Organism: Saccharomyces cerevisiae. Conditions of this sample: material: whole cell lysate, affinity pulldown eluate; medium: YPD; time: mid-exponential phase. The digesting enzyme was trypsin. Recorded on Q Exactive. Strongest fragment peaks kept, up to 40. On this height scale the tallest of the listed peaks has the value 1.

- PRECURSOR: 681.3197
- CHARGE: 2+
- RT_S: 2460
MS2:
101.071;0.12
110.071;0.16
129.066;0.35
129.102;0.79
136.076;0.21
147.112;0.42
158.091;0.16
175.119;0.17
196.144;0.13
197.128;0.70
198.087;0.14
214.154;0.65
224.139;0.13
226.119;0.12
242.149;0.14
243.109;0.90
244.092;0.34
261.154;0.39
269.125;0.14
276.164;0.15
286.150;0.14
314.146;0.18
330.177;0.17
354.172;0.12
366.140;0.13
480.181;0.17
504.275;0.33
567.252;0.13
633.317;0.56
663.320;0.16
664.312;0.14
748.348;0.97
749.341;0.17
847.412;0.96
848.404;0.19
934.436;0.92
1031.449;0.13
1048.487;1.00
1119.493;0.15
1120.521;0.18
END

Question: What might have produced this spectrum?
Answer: AGNANSVDEEVTR (near certain, 99%)

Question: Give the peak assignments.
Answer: 175.12 (y1+) | 276.16 (y2+) | 504.28 (y4+) | 633.32 (y5+) | 748.35 (y6+) | 847.41 (y7+) | 934.44 (y8+) | 1048.49 (y9+) | 129.07 (b2+) | 243.11 (b3+) | 314.15 (b4+) | 158.09 (y1-NH3+) | 1031.45 (y9-NH3+) | 101.07 (a2+) | 286.15 (a4+)

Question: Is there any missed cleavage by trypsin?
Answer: No missed cleavages.